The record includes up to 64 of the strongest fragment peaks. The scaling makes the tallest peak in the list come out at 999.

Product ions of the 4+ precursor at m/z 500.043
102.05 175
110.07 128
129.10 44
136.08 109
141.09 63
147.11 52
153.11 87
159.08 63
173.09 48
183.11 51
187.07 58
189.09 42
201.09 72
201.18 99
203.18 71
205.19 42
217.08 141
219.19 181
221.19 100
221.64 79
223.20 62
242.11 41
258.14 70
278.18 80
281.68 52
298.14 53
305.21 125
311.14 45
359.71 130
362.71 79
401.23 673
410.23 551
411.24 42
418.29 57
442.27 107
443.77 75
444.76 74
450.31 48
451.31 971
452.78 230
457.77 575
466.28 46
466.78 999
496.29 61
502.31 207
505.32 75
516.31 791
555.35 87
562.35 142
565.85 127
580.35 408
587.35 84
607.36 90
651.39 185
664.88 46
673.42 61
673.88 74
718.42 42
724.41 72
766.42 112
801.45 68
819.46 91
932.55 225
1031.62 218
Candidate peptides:
* [+304.2054]-HLYTLVVTDAEK[+304.2054] (99%)
Elemental formula: C77[13C]14H149N21[15N]2O26
Observed mass: 1996.143 Da
Peak annotations: y1 +K[+304.2054] (451.31), y2 +E (580.35), y3 +A (651.39), y4 +D (766.42), b1 +[+304.2054]-H (442.27), b1++ (221.64), b2 +L (555.35), b2++ (278.18), b3 +Y (718.42), b3++ (359.71), b4 +T (819.46), b4++ (410.23), b5 +L (932.55), b5++ (466.78), b6 +V (1031.62), b6++ (516.31), b7++ +V (565.85), b9++ +TD (673.88), y2-H2O (562.35), y2-H2O++ (281.68), b4-H2O (801.45), b4-H2O++ (401.23), b5-H2O++ (457.77), b8-H2O++ (607.36), b9-H2O++ (664.88), int(DA-CO) (159.08), int(AE-CO) (173.09), int(DA) (187.07), int(TD-CO) (189.09), int(AE) (201.09), int(TD) (217.08), immonium E (102.05), immonium H (110.07), immonium Y (136.08), whole tag (305.21)

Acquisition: Species: Phaeodactylum tricornutum. Conditions of this sample: material: cells; fraction: fraction 4. MS instrument: LTQ Orbitrap Velos.